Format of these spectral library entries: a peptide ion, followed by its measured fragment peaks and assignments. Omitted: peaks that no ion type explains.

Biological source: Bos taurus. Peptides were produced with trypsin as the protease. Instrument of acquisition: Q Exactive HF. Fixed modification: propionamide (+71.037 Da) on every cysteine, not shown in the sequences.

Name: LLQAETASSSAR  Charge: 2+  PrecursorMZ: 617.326
495.234  100 = y10-H2O^2
879.420  99 = y9
199.181  90 = a2
101.071  87 = immonium Q
86.097  85 = immonium L/I
808.371  82 = y8
679.334  76 = y7
507.254  47 = y5
242.150  39 = int LQ
1007.461  36 = y10
578.291  35 = y6
200.103  32 = int QA
175.118  30 = y1
Confidence: 99%